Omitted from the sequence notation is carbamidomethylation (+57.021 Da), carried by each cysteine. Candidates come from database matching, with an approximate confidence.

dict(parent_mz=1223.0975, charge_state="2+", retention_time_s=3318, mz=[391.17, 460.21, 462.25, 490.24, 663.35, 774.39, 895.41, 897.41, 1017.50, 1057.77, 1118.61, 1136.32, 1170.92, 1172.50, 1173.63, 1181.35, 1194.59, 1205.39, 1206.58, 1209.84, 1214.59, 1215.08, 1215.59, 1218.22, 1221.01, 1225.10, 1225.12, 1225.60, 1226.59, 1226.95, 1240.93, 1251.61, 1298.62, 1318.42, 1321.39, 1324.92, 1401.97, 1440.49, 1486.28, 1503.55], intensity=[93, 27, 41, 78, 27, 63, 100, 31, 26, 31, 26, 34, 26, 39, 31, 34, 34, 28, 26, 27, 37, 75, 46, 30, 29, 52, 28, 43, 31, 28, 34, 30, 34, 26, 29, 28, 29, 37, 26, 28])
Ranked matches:
1. YINVIGNQWYWIYNNIESR (high, 90%)
PTMs: none | Calculated monoisotopic mass: 2444.1913 Da | Explained intensity: 34% | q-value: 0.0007 | From protein: Cytochrome c oxidase subunit 2 (COXII, Q9XN19) | Stretches of unproven order: Y1-V4, I5-N7, Q8-Y10, W11-I12, Y13-R19
Assigned peaks: 895.41: y7; 391.17: y3 or b3; 490.24: b4; 1215.08: parent-NH3^2; 774.39: b7; 462.25: a4; 1194.59: y9; 1251.61: b10

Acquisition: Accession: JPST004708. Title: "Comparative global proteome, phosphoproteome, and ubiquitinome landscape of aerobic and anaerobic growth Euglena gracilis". Taxon: Euglena gracilis. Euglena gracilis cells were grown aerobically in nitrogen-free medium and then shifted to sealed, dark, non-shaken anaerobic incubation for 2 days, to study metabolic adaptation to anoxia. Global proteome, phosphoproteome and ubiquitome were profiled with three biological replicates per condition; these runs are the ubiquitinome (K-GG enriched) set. Sample details: strain: NIES-48; material: cells; treatment: aerobic; medium: nitrogen-free modified Cramer-Myers medium pH 3.5; extract: K-epsilon-GG ubiquitin remnant peptide enrichment; method: timsTOF HT, 60 min gradient, DDA. The peptides result from digestion with trypsin. Low-resolution MS/MS; allow 0.5 m/z on fragment masses.